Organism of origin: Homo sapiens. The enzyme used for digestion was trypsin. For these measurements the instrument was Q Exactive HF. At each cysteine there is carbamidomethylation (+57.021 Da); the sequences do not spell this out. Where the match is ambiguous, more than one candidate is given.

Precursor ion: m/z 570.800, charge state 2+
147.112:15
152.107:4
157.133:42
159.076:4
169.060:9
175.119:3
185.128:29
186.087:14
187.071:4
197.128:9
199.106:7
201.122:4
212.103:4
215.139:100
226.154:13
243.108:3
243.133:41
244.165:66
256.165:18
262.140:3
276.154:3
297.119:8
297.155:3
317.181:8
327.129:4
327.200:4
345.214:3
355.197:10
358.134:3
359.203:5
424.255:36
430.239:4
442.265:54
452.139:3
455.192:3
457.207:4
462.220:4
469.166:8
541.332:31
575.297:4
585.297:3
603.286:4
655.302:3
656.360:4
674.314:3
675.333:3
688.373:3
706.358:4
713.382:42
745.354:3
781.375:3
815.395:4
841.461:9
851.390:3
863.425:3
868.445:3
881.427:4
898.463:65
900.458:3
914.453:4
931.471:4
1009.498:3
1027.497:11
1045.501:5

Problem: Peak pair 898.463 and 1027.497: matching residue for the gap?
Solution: The spacing of 129.034 matches glutamate (E), whose residue mass is 129.043.

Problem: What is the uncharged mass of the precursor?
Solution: Mass (neutral) 1139.585 Da, computed as (m/z − 1.00728) × 2.

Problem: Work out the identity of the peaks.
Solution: 147.112 is y1 +K, 244.165 is y2 +P, 345.214 is y3 +T, 442.265 is y4 +P, 541.332 is y5 +V, 656.360 is y6 +D, 713.382 is y7 +G, 898.463 is y9 +GQ, 1027.497 is y10 +E, 243.133 is b2 +LE, 226.154 is y2-H2O, 327.200 is y3-H2O, 424.255 is y4-H2O, 881.427 is y9-NH3, 1009.498 is y10-H2O, 215.139 is a2, 159.076 is EG-CO internal, 169.060 is EG-H2O internal, 186.087 is GQ internal, 187.071 is EG internal, 197.128 is VP internal, 199.106 is PT internal, 243.108 is GQG internal, 358.134 is GQGD internal

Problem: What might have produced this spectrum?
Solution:
1) LEGQGDVPTPK [99%]

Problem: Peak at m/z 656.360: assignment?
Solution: The m/z 656.360 peak is y6, meaning the last 6 residues (DVPTPK), charge 1+.

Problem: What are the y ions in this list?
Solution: y1, y2, y3, y4, y5, y6, y7, y9 and y10.

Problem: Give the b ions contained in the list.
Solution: b2.

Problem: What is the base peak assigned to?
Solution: That's a2 at m/z 215.139, in other words the first 2 residues (LE), charge 1+, minus CO.